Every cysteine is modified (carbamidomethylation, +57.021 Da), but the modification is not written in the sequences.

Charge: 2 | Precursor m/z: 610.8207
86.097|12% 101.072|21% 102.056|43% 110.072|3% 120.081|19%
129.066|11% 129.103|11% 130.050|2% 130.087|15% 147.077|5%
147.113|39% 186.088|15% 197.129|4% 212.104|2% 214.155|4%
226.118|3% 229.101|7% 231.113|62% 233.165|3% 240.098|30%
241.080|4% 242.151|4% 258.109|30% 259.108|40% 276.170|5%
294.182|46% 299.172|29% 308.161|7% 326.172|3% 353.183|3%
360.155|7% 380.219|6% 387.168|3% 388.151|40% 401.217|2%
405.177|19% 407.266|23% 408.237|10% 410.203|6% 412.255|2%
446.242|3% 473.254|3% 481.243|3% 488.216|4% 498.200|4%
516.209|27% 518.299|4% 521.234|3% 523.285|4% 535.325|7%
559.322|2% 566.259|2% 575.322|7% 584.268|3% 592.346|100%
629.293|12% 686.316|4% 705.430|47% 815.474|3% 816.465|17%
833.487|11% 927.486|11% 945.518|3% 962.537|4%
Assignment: [Gln->pyro-Glu]-QFEQLGQLFK 0.99
Elemental formula: C58H85N13O16; Monoisotopic mass: 1219.6237 Da; Mass error: +2.6 ppm; Matched intensity: 87%; Backbone bonds with an ion: 8 of 9; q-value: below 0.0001; Organism: Photorhabdus laumondii; Order taken from the database: Q1-F2
Identified fragments: 86.097 imm(L/I), 101.072 imm(Q), 102.056 imm(E), 120.081 imm(F), 129.103 y1-18, 130.087 y1-17, 147.113 y1, 186.088 int. GQ, 214.155 int. QL-28, 231.113 a2, 240.098 int. EQ-18, 242.151 int. QL, 258.109 int. EQ, 259.108 b2, 276.170 y2-18, 294.182 y2, 299.172 int. QLG, 360.155 a3, 387.168 int. FEQ-18, 388.151 b3, 405.177 int. FEQ, 407.266 y3, 412.255 int. LGQL, 446.242 int. GQLF, 473.254 y8-17^2, 488.216 a4, 498.200 b4-18, 516.209 b4, 518.299 y4-17, 535.325 y4, 575.322 y5-17, 592.346 y5, 629.293 b5, 686.316 b6, 705.430 y6, 816.465 y7-17, 833.487 y7, 962.537 y8

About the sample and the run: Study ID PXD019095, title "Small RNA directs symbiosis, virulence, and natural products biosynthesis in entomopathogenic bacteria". Biological source: Photorhabdus laumondii. Peptides were generated by digestion with trypsin. Instrument of acquisition: Q Exactive.